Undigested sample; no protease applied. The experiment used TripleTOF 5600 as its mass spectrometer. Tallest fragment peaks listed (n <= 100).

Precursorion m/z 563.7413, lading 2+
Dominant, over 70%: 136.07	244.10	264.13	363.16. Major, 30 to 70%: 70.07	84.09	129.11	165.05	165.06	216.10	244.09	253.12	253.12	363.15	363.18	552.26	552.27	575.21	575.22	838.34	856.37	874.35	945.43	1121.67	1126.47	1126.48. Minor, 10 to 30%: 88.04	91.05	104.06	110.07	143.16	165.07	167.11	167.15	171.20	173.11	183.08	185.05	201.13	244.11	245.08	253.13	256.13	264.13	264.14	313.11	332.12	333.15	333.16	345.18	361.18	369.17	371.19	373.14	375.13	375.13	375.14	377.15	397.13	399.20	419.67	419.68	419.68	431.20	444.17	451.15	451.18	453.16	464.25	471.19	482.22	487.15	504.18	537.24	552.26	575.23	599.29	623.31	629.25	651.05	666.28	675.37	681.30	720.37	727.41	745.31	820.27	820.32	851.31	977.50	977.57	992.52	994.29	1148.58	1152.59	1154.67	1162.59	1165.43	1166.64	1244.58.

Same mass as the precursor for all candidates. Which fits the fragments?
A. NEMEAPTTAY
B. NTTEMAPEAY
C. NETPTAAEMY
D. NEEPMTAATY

Option A. Compare the matched b and y ions: 8 for A, 5 for B, 1 for C and 2 for D.

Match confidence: near certain
Explained peaks:
mz,ion
104.06,M immonium
136.07,Y immonium
216.10,a2
244.10,b2
253.12,y2
375.13,b3
487.15,b4-NH3
504.18,b4
552.26,y5
575.22,b5
623.31,y6
874.35,b8
1126.48,p